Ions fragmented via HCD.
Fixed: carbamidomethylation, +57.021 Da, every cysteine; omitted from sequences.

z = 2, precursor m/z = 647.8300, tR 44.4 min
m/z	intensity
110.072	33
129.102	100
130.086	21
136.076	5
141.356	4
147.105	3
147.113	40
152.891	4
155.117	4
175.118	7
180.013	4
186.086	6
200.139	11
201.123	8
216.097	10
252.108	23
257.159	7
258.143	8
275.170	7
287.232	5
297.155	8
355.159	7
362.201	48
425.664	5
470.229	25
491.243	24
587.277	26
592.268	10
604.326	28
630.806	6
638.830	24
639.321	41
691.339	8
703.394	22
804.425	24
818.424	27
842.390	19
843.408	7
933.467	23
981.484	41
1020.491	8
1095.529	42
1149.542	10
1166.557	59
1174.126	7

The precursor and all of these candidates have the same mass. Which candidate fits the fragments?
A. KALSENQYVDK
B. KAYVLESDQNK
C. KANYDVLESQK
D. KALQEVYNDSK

Answer: C
Tally of matched b and y ions: 4 for A, 4 for B, 16 for C and 4 for D.

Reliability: fairly confident, 90%
Peaks accounted for:
m/z 129.102: y1-H2O
m/z 1166.557: y10
m/z 362.201: y3
m/z 1095.529: y9
m/z 981.484: y8
m/z 639.321: precursor-NH3++
m/z 147.113: y1
m/z 604.326: y5
m/z 818.424: y7
m/z 491.243: y4
m/z 638.830: precursor-H2O++
m/z 804.425: b7
m/z 933.467: b8
m/z 703.394: y6
m/z 130.086: y1-NH3
m/z 200.139: b2
m/z 1149.542: y10-NH3
m/z 216.097: internal SQ
m/z 592.268: b5
m/z 691.339: b6
m/z 258.143: y2-NH3
m/z 1020.491: b9
m/z 297.155: b3-NH3
m/z 275.170: y2
m/z 257.159: y2-H2O
m/z 186.086: internal AN
m/z 136.076: imm Y